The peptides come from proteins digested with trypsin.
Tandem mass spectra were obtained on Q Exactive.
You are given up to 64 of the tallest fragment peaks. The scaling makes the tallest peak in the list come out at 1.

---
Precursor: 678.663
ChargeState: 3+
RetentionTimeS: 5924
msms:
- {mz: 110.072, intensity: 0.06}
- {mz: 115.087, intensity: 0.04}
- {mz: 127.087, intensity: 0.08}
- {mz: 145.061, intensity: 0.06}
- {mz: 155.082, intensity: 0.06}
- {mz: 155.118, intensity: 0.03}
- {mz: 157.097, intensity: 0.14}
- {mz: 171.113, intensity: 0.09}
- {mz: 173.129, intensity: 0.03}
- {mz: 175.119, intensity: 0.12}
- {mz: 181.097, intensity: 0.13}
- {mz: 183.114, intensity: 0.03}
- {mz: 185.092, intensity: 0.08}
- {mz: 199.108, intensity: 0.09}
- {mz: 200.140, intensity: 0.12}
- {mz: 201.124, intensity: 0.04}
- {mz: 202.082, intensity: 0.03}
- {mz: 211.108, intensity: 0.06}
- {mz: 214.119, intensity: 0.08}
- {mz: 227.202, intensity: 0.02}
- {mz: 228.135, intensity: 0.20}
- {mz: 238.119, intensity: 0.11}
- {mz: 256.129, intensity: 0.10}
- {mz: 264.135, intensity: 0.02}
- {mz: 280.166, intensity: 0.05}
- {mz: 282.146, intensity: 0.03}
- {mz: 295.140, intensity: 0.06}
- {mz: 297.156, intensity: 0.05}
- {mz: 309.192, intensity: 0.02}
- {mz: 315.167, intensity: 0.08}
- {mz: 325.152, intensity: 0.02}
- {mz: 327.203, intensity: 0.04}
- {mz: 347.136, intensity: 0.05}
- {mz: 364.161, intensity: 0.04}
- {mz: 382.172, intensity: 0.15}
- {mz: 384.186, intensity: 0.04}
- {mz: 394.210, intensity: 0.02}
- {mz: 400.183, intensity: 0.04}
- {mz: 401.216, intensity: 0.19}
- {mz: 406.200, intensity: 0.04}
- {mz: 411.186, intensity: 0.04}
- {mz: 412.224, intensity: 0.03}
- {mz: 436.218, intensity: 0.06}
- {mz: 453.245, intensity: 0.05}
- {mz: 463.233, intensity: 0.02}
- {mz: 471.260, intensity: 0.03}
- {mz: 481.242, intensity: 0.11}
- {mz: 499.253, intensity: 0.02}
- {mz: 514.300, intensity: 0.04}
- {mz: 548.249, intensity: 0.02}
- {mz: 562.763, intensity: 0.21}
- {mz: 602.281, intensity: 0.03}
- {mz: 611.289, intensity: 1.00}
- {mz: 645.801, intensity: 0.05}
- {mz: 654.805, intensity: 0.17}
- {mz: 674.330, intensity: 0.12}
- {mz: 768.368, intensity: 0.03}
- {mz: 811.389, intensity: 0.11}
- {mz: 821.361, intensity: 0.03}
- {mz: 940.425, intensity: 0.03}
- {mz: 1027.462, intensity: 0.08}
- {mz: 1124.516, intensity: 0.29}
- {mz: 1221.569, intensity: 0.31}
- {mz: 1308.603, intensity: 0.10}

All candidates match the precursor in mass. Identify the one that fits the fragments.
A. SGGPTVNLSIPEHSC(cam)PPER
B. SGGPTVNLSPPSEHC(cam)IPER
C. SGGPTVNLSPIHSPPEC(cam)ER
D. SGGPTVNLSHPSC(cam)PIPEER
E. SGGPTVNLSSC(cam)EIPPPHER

Option: B; peptide: SGGPTVNLSPPSEHC(cam)IPER. Matched b and y fragment ions: 11 for A, 19 for B, 12 for C, 10 for D and 10 for E.

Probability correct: 99%
Interpreted peaks:
immonium H: 110.072
int. GP-CO: 127.087
b2: 145.061
int. GP: 155.082
int. SP-CO: 157.097
int. PT-CO: 171.113
int. TV-CO: 173.129
y1: 175.119
int. PT-H2O: 181.097
int. TV-H2O: 183.114
int. SP: 185.092
int. PT: 199.108
int. NL-CO: 200.140
int. TV: 201.124
b3: 202.082
int. VN: 214.119
int. NL: 228.135
int. GPT-H2O: 238.119
int. GPT: 256.129
int. SPP-H2O: 264.135
int. SPP: 282.146
int. TVN-H2O: 297.156
int. TVN: 315.167
int. VNL: 327.203
b5-H2O: 382.172
y3-NH3: 384.186
b5: 400.183
y3: 401.216
y6(2+): 406.200
int. PPSE: 411.186
a6: 471.260
b6-H2O: 481.242
b6: 499.253
y4: 514.300
int. PPSEH: 548.249
y9(2+): 562.763
y10-H2O(2+): 602.281
y10(2+): 611.289
y11-H2O(2+): 645.801
y11(2+): 654.805
y5: 674.330
y13(2+): 768.368
y6: 811.389
y7: 940.425
y8: 1027.462
y9: 1124.516
y10: 1221.569
y11: 1308.603